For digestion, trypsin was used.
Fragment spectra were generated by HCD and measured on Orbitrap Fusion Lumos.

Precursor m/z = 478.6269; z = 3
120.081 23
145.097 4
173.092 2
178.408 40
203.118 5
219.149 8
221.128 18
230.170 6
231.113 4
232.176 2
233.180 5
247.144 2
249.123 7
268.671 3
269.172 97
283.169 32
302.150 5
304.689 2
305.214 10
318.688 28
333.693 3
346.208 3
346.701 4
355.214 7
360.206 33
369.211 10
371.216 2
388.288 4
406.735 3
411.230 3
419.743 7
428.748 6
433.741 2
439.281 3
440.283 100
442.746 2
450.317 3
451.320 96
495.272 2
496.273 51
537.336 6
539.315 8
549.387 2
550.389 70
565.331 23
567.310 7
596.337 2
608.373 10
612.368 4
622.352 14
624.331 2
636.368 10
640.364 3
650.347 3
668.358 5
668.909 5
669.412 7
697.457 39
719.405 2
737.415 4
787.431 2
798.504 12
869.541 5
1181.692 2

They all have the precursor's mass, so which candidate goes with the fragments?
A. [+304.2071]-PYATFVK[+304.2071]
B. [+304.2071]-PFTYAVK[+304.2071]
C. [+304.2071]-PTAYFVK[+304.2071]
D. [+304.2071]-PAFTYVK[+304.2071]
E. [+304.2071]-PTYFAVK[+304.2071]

Select A ([+304.2071]-PYATFVK[+304.2071]).

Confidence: 0.99
Ion assignments:
451.32: y1
550.39: y2
697.46: y3
798.50: y4
869.54: y5
565.33: b2
636.37: b3
737.42: b4
719.41: b4-H2O
537.34: a2
608.37: a3
120.08: immonium F
305.21: intact tag